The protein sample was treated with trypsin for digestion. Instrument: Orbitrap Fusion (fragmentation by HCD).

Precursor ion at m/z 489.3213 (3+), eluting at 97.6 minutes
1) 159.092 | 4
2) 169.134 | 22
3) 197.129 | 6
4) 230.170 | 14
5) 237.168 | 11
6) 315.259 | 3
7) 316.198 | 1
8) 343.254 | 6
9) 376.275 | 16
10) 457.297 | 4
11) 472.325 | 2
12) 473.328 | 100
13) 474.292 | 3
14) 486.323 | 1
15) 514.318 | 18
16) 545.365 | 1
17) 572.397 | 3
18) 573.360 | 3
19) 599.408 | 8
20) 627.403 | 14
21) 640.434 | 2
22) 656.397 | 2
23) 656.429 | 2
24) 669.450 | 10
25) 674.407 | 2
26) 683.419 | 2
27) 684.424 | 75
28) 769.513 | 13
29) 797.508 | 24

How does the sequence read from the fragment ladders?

The precursor ion (m/z 489.3213, charge 3+) has a neutral mass of 1464.942 Da.

y ladder, read from the C-terminal end, beginning with water plus a proton (19.018):
y1 376.275: +357.257 = K(+229.16)
y2 473.328: +97.053 = P
y3 572.397: +99.069 = V
y4 669.450: +97.053 = P
What remains between the final y ion and the whole peptide (MH+)? 796.50 = a gap that this step does not resolve

b ladder as read from the N-terminus, with a proton (1.007) as the base:
b1 343.254: +342.247 = L/I with the terminal +229.16
b2 457.297: +114.043 = N
b3 514.318: +57.021 = G
b4 627.403: +113.085 = L/I
b5 684.424: +57.021 = G
b6 797.508: +113.084 = L/I

The spectrum is assigned to (+229.16)-INGLGLPVPK(+229.16), calculated mass 1464.943 Da. The masses do not tell L from I, so that choice is not read from the ladders.

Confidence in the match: near certain, 99%
Peak labels:
169.134 int(PV-CO)
197.129 int(PV)
230.170 intact tag
237.168 y2++
315.259 a1
343.254 b1
376.275 y1
457.297 b2
473.328 y2
486.323 a3
514.318 b3
572.397 y3
599.408 a4
627.403 b4
656.429 a5
669.450 y4
684.424 b5
769.513 a6
797.508 b6